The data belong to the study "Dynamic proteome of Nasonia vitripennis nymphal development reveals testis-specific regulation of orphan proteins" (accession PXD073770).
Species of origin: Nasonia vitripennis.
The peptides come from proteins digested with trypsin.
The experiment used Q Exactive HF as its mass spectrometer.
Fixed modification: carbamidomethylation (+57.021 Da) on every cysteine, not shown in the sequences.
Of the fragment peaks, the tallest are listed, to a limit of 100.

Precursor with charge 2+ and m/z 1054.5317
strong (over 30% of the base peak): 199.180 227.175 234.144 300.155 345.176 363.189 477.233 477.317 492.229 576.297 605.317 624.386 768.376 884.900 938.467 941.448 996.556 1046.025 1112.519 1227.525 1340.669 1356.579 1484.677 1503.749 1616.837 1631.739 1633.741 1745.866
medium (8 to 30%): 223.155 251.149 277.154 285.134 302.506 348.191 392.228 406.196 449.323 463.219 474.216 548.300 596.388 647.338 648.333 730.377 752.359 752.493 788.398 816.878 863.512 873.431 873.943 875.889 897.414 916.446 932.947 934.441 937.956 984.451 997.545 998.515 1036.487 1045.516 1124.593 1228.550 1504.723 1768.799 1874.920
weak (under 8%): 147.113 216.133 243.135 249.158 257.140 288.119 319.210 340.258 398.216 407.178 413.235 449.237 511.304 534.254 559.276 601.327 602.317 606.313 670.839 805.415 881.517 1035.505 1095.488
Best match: IILHFKEDQSEYLEESK - secure
Monoisotopic mass: 2107.0474 Da
Error: +0.7 ppm
Explained intensity: 76%
Bond coverage: 15 of 16
Protein: Heat shock protein 83 (A0A7M7GKI1)
Residues: 185-201
Neutral mass: 2107.049 Da
Order taken from the database: none
Peak annotations:
y1	147.113
a2	199.180
y2-H2O	216.133
int LH-CO	223.155
b2	227.175
y2	234.144
int LE	243.135
int YL-CO	249.158
int LH	251.149
int HF-CO	257.140
int YL	277.154
int HF	285.134
b3	340.258
y3-H2O	345.176
y3	363.189
int LHF	398.216
int EYL	406.196
a4	449.323
y4-H2O	474.216
b4	477.317
y4	492.229
int ILHF	511.304
a5	596.388
y5	605.317
b10^2	606.313
b5	624.386
b11^2	670.839
b6	752.493
y6	768.376
b7-H2O	863.512
b14^2	873.431
y14-H2O^2	875.889
b7	881.517
y14^2	884.900
y7	897.414
y15-NH3^2	932.947
b15^2	937.956
y15^2	941.448
y8	984.451
b8	996.556
p-H2O^2	1045.516
p-NH3^2	1046.025
y9-NH3	1095.488
y9	1112.519
b9	1124.593
y10	1227.525
b11	1340.669
y11	1356.579
y12	1484.677
b12	1503.749
b13	1616.837
y13	1631.739
b14	1745.866
y14	1768.799
b15	1874.920